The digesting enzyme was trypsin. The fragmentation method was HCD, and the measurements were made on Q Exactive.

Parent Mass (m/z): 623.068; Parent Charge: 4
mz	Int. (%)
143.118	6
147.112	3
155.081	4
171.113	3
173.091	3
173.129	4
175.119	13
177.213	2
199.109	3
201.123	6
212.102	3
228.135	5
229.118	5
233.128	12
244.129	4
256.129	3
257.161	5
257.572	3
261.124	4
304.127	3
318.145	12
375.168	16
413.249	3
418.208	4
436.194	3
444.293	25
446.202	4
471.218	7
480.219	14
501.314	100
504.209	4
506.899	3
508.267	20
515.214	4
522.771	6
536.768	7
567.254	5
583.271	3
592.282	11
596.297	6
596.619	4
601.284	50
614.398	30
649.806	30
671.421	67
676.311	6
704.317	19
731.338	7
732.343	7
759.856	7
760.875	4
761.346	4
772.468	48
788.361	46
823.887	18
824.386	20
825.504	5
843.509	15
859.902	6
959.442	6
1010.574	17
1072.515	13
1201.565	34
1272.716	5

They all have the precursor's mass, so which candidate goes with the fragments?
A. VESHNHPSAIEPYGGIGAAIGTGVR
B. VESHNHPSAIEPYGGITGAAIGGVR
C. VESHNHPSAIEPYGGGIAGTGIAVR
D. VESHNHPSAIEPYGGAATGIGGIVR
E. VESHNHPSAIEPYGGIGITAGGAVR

VESHNHPSAIEPYGGAATGIGGIVR, option D. b and y ions that find a matching peak: 15 for A, 16 for B, 15 for C, 22 for D and 15 for E.

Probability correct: 99%
Fragment assignments: 501.314 = y5 | 671.421 = y7 | 601.284 = b11^2 | 772.468 = y8 | 788.361 = b15^2 | 1201.565 = b11 | 614.398 = y6 | 649.806 = b12^2 | 444.293 = y4 | 824.386 = b16^2 M+1 | 704.317 = b6 | 823.887 = b16^2 | 1010.574 = y12-18 | 375.168 = internal PYGG | 843.509 = y9 | 480.219 = b9^2 | 175.119 = y1 | 1072.515 = b10 | 233.128 = internal PY-28 | 318.145 = internal PYG | 592.282 = b11-18^2 | 536.768 = b10^2 | 471.218 = b9-18^2 | 731.338 = b13^2 | 759.856 = b14^2 | 201.123 = a2 | 143.118 = internal GI-28 | 959.442 = b9 | 567.254 = b5 | 228.135 = internal GIG | 257.161 = y2-17 | 825.504 = y9-18 | 229.118 = b2 | 244.129 = internal AAT | 446.202 = internal PYGGA | 261.124 = internal PY | 155.081 = internal AT-18 | 413.249 = y9-18^2 | 256.129 = internal PSA | 506.899 = b14^3 | 436.194 = b8-17^2 | 171.113 = internal GI | 173.091 = internal AT